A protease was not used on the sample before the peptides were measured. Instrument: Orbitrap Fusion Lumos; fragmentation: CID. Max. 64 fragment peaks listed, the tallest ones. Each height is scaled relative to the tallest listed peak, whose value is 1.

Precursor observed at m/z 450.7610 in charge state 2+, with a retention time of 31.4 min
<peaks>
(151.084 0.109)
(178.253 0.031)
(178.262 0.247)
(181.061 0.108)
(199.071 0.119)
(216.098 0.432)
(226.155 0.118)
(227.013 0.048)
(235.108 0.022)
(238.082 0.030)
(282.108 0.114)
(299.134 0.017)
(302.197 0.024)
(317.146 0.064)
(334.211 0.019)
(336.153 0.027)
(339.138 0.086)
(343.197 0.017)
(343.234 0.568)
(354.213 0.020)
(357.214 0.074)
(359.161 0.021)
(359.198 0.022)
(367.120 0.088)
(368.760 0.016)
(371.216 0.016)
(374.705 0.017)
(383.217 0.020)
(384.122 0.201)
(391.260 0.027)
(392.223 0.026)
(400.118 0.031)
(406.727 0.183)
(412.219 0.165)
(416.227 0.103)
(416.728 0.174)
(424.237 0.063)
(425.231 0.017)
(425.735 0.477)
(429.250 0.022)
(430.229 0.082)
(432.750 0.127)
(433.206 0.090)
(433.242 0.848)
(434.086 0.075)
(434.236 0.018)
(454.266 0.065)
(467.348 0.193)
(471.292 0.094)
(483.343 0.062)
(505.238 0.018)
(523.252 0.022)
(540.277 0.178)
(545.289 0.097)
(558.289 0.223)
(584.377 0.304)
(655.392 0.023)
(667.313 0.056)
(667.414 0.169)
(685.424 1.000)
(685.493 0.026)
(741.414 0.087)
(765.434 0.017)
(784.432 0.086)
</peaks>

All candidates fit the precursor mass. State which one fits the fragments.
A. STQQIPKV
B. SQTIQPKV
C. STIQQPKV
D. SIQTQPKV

B fits best.

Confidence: 0.99
Ions assigned: {"b2-NH3+": 199.071, "b2+": 216.098, "internal-PK": 226.155, "b3-H2O+": 299.134, "b3+": 317.146, "y6-H2O++": 334.211, "internal-QTI": 343.197, "y3+": 343.234, "internal-QPK": 354.213, "b7-H2O++": 383.217, "b7++": 392.223, "b4-H2O+": 412.219, "b4+": 430.229, "y4-NH3+": 454.266, "y4+": 471.292, "b5-H2O+": 540.277, "b5+": 558.289, "y5+": 584.377, "y6-H2O+": 667.414, "y6+": 685.424}